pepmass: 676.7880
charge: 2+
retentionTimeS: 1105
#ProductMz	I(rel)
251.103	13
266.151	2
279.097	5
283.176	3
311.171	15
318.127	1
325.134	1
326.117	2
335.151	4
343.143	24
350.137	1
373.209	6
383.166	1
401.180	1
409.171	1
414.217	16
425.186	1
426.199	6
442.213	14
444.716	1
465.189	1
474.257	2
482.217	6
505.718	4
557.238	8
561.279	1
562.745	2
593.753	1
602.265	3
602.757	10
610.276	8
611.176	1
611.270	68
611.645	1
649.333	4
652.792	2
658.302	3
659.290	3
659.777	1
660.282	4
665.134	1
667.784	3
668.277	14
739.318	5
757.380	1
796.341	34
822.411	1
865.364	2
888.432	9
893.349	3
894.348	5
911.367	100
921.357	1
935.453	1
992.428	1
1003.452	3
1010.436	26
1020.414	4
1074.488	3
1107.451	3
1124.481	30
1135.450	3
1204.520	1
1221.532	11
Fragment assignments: 335.151 [y2+]; 482.217 [y3+]; 610.276 [y4+]; 739.318 [y5+]; 796.341 [y6+]; 911.367 [y7+]; 1010.436 [y8+]; 505.718 [y8++]; 1124.481 [y9+]; 562.745 [y9++]; 1221.532 [y10+]; 611.270 [y10++]; 343.143 [b3+]; 442.213 [b4+]; 557.238 [b5+]; 318.127 [y2-NH3+]; 465.189 [y3-NH3+]; 893.349 [y7-H2O+]; 894.348 [y7-NH3+]; 992.428 [y8-H2O+]; 1107.451 [y9-NH3+]; 602.265 [y10-H2O++]; 602.757 [y10-NH3++]; 325.134 [b3-H2O+]; 326.117 [b3-NH3+]; 425.186 [b4-NH3+]; 414.217 [a4+]; 667.784 [precursor-H2O++]; 668.277 [precursor-NH3++]; 311.171 [internal PNV]; 426.199 [internal PNVN(+0.98)]
Sequences that fit:
1. MPNVN(+0.98)GEQFC(+57.02)R (prob. 0.99)
Matched intensity: 83%
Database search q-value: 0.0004
Protein match: Response regulator FrzZ (frzZ, Q1D4V4)
Order not fixed by the main ion series: C10-R11

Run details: Organism(s): Myxococcus xanthus DK 1622. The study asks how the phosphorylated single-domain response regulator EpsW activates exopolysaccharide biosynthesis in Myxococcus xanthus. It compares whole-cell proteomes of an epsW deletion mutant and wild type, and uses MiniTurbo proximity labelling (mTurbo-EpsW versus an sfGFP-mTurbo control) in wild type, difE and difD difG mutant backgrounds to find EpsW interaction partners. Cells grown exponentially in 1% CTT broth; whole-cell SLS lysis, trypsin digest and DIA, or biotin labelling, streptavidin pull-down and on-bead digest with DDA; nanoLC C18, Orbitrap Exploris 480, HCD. Sample conditions: strain: DK1622 background; material: cells. Enzyme: trypsin. Spectra from Orbitrap Exploris 480, fragmentation method HCD.